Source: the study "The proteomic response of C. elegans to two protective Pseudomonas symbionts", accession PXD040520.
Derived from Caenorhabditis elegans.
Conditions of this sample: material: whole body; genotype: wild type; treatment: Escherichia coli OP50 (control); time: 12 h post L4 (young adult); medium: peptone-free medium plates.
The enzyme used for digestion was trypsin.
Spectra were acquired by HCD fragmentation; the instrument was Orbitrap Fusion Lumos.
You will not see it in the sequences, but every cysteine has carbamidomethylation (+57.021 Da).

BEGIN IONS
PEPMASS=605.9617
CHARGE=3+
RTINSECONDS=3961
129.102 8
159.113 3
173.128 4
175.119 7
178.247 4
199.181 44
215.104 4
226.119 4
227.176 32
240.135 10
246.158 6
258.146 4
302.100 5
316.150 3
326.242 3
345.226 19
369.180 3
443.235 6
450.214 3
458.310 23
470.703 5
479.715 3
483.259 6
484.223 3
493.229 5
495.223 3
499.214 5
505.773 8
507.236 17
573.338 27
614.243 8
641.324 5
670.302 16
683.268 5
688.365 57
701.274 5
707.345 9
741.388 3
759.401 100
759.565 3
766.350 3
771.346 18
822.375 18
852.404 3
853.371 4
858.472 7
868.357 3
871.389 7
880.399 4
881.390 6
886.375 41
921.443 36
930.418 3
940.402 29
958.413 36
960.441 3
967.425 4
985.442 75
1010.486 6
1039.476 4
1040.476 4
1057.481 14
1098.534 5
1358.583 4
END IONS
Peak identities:
y7 759.401
y6 688.365
b9 958.413
b9-H2O 940.402
y5 573.338
y4 458.310
y3 345.226
b10 1057.481
b2-H2O 240.135
int PQGTDD 614.243
y1 175.119
b8 871.389
y8 858.472
y2 246.158
b4 483.259
int PQGTD 499.214
int ADD 302.100
b6 641.324
b9-H2O²⁺ 470.703
b10-H2O 13C 1040.476
b10-H2O 1039.476
int PQ 226.119
b2 258.146
b13 1358.583
b8-H2O 853.371
y7-H2O 741.388
a9 930.418
b9²⁺ 479.715
Peptide: KEPQGTDDSVADDIVAR
Posterior probability: 99%
Modified residues: none
Bonds covered: 12 of 16
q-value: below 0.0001
Measured neutral mass: 1814.863 Da
Residues whose order the peaks leave open: K1-E2, P3-Q4, G5-T6